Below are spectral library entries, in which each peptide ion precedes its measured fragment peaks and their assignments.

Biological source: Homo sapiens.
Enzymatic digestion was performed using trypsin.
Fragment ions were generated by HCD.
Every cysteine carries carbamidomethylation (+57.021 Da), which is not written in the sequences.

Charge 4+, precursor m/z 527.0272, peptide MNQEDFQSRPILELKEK
```text
  120.082, 100 immonium F
  129.103, 71 y1-H2O
  147.114, 17 y1
  185.166, 17
  188.104, 24 int. QS-CO
  201.070, 30
  216.099, 18 int. QS
  226.083, 20
  229.065, 28 b2-NH3
  235.109, 24
  240.135, 16
  243.110, 20 int. NQ
  246.092, 35 b2
  258.146, 35 y2-H2O
  259.172, 17 y4 2+
  276.158, 30 y2
  338.099, 18
  404.253, 23 y3
  419.219, 36
  496.954, 18
  517.337, 37 y4
  597.859, 15
  606.872, 96 y10 2+
  608.996, 17
  614.666, 45
  614.999, 77
  646.380, 40 y5
  647.331, 31
  662.391, 38 y11-NH3 2+
  669.338, 26
  670.902, 71 y11 2+
  740.375, 21
  744.437, 33 y12 2+
  744.938, 46 y12 2+ M+1
  759.466, 24 y6
  801.950, 46 y13 2+
  802.451, 65 y13 2+ M+1
  837.428, 79
  866.468, 36 y14 2+
  969.605, 20 y8
```
Chance of being right: 99%

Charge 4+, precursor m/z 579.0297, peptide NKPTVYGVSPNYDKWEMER
```text
  175.119, 24 y1
  185.128, 21
  193.096, 20 int. YG-CO
  209.091, 10
  212.102, 18 int. PN
  221.091, 16 int. YG
  226.117, 13 b2-NH3
  243.144, 14 b2
  256.165, 25
  280.166, 20
  322.153, 11
  435.200, 23 y3
  441.243, 17 b4
  456.537, 20 y10 3+
  523.288, 17 b5-NH3
  540.313, 55 b5
  564.245, 22 y4
  609.278, 11
  635.777, 24 y9 2+
  675.790, 13 y10-NH3 2+
  677.273, 31
  684.305, 100 y10 2+
  727.819, 62 y11 2+
  728.321, 74 y11 2+ M+1
  750.322, 41 y5
  760.395, 33 b7
  760.860, 16
  777.857, 11
  790.358, 45
  805.868, 44 y13 2+
  878.419, 29 y6
  887.909, 12
  903.438, 16
  948.455, 12
  974.476, 26
  993.442, 22 y7
  1156.505, 32 y8
  1270.553, 13 y9
  1271.533, 10
  1367.602, 16 y10
```
Chance of being right: 99%

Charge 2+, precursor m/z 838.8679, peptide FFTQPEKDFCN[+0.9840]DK
```text
  120.081, 40 immonium F
  129.102, 41 y1-H2O
  130.086, 8 y1-NH3
  136.076, 7
  147.113, 19 y1
  175.119, 15
  226.118, 7 int. QP
  230.113, 20 int. TQ
  262.139, 89 y2
  267.149, 71 a2
  276.165, 14
  295.144, 48 b2
  377.167, 22 y3
  378.181, 24 b3-H2O
  396.193, 15 b3
  506.243, 8 b4-H2O
  518.293, 15
  577.243, 20 y9 2+
  632.765, 14 y10-NH3 2+
  633.326, 45
  634.321, 16
  659.298, 16
  675.340, 29
  684.263, 15 y5
  692.296, 8
  709.362, 37
  718.855, 37
  799.289, 8 y6
  820.396, 53
  821.389, 33
  829.869, 30 prec-H2O 2+
  892.344, 36
  927.387, 14 y7
  1007.363, 8
  1135.469, 14 y9-H2O
  1153.479, 100 y9
  1181.549, 11
  1382.600, 8 y11
  1415.601, 29 b11
  1419.607, 14
```
Chance of being right: 99%

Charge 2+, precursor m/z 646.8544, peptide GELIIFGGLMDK
```text
  110.072, 5
  120.082, 8 immonium F
  129.103, 10 y1-H2O
  141.067, 7
  147.114, 9 y1
  159.077, 12 a2
  187.073, 49 b2
  199.182, 25 int. LI-CO
  201.125, 7
  227.177, 15 int. LI
  228.135, 9 int. GGL
  229.120, 6
  255.021, 5
  258.056, 5
  262.142, 15 y2
  272.161, 10 a3
  273.030, 4
  284.010, 5
  300.157, 100 b3
  315.042, 5
  347.210, 8
  368.220, 7
  369.088, 4
  375.208, 7 int. IFGG
  385.248, 13 a4
  387.098, 8
  393.182, 19 y3
  413.243, 29 b4
  471.990, 5
  488.291, 5
  496.998, 9
  506.259, 7
  563.290, 10 y5
  619.334, 5
  620.311, 42 y6
  767.380, 75 y7
  792.427, 6
  880.464, 90 y8
  993.554, 25 y9
  1106.636, 6 y10
```
Chance of being right: 99%

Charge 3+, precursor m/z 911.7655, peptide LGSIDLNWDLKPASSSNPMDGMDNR
```text
  129.103, 33
  171.114, 18 b2
  173.130, 13 int. SI-CO
  201.125, 11 int. SI
  240.136, 22 b3-H2O
  258.146, 30 b3
  289.163, 67 y2
  301.131, 11 int. NW
  316.152, 11 int. SID
  325.225, 17
  343.165, 11 int. DLN
  343.236, 14
  353.220, 11 b4-H2O
  373.173, 14 int. GSID
  416.158, 16 int. NWD
  447.260, 17
  468.191, 29 y8 2+
  468.249, 25 b5-H2O
  486.259, 21 b5
  529.244, 12 int. DLNW
  592.254, 84 y5
  690.362, 20
  707.281, 34 y6
  739.807, 22 y14 2+
  777.393, 56
  802.253, 14
  803.856, 17 y15 2+
  820.266, 13
  838.320, 15 y7
  860.399, 12 y16 2+
  890.482, 19
  917.911, 11 y17 2+
  935.377, 100 y8
  1011.450, 15
  1049.422, 14 y9
  1067.975, 16 y19 2+
  1136.448, 11 y10
  1182.033, 19 y21 2+
  1310.539, 12
  1478.610, 56 y14
```
Chance of being right: 99%